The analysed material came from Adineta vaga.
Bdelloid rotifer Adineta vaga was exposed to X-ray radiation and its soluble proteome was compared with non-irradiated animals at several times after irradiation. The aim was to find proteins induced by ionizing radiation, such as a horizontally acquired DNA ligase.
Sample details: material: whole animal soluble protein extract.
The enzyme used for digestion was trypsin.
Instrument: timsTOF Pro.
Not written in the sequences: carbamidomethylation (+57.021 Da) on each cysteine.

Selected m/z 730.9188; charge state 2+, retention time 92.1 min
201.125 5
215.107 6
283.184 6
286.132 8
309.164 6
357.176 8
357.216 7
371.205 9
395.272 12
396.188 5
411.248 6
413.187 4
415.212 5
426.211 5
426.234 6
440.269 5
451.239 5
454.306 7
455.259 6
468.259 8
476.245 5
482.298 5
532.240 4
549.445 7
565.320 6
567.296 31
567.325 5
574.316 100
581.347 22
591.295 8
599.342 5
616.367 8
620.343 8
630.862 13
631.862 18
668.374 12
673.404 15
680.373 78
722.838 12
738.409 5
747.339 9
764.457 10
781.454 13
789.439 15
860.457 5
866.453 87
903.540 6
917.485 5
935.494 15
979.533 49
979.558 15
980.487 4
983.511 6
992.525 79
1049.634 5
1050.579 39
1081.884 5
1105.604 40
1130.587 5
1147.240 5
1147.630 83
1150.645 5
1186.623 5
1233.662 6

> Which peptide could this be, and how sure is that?
SLLPALWLSTGFR
Certainty: 0.99
Other possibilities: none

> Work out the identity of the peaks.
y5 at 567.296; y6 at 680.373; y7 at 866.453; y8 at 979.533; y9 at 1050.579; y10 at 1147.630; y10 2+ at 574.316; y11 2+ at 630.862; b2 at 201.125; b5 at 482.298; b7 at 781.454; y10-NH3 at 1130.587; y10-H2O 2+ at 565.320; a5 at 454.306; internal ALW at 371.205; internal PALW at 468.259; internal PALWL at 581.347; internal PALWLS at 668.374
Probable co-eluting peptide: DIGAIGFDLWQVK/2 at m/z 731.39, with b4 at 357.176; y5 at 673.404; y7 at 935.494; y8 at 992.525; y9 at 1105.604; y11 at 1233.662